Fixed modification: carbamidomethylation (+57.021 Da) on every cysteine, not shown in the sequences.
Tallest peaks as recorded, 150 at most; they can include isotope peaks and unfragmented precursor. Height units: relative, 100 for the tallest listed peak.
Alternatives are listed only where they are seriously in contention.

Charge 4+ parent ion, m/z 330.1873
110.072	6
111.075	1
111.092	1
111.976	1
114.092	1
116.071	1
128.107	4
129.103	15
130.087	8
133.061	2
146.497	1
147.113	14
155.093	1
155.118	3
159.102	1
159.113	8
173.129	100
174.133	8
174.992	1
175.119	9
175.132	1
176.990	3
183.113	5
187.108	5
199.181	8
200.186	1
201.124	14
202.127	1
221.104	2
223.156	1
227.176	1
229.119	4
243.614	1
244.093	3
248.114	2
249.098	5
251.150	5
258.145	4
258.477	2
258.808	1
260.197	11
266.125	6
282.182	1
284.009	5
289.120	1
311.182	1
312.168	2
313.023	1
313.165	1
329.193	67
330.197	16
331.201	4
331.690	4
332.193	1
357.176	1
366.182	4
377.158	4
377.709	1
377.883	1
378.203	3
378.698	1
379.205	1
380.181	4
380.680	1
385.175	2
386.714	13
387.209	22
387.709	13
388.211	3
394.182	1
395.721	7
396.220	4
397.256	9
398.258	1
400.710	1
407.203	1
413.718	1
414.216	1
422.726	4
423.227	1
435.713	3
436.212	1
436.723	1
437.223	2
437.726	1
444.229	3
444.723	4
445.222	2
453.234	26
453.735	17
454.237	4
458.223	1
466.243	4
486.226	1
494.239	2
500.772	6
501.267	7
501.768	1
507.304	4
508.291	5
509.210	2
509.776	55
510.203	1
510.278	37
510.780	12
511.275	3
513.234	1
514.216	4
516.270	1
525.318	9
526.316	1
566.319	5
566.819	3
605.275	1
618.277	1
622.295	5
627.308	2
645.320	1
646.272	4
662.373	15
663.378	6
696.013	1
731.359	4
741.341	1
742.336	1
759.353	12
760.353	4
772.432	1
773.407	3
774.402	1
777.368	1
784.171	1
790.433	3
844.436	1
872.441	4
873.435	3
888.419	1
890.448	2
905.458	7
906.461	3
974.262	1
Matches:
1. VSLLDQHQHLK [0.99]
Elemental formula: C58H96N18O17
Theoretical neutral mass: 1316.7201 Da
Precursor error: +0.0 ppm
Share of listed intensity explained: 66%
Protein: Probable ATP-dependent RNA helicase DDX41 (DDX41, Q9UJV9)
Observed mass: 1316.720 Da
Order not fixed by the main ion series: V1-S2
Fragment annotation: 147.113 y1, 260.197 y2, 397.256 y3, 525.318 y4, 662.373 y5, 790.433 y6, 395.721 y6 2+, 905.458 y7, 453.234 y7 2+, 509.776 y8 2+, 566.319 y9 2+, 377.883 y9 3+, 187.108 b2, 129.103 y1-H2O, 130.087 y1-NH3, 507.304 y4-H2O, 508.291 y4-NH3, 773.407 y6-NH3, 387.209 y6-NH3 2+, 444.229 y7-H2O 2+, 444.723 y7-NH3 2+, 500.772 y8-H2O 2+, 501.267 y8-NH3 2+, 282.182 b3-H2O, 159.113 a2, 173.129 int(SL-CO), 183.113 int(SL-H2O), 199.181 int(LL-CO), 201.124 int(SL), 223.156 int(HL-CO), 227.176 int(LL), 229.119 int(LD), 244.093 int(DQ), 251.150 int(HL), 266.125 int(QH), 357.176 int(LDQ), 394.182 int(QHQ), 494.239 int(LDQH), 509.210 int(DQHQ), 516.270 int(HQHL), 110.072 imm H, 111.075 imm H M+1, 174.133 int(SL-CO) M+1, 200.186 int(LL-CO) M+1, 202.127 int(SL) M+1, 387.709 y6-NH3 2+ M+1, 388.211 y6-NH3 2+ M+2, 396.220 y6 2+ M+1, 398.258 y3 M+1, 445.222 y7-NH3 2+ M+1, 453.735 y7 2+ M+1, 454.237 y7 2+ M+2, 501.768 y8-NH3 2+ M+1, 510.278 y8 2+ M+1, 510.780 y8 2+ M+2, 566.819 y9 2+ M+1, 663.378 y5 M+1, 906.461 y7 M+1

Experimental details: Material from Homo sapiens was analysed. Precursor fragmentation: HCD.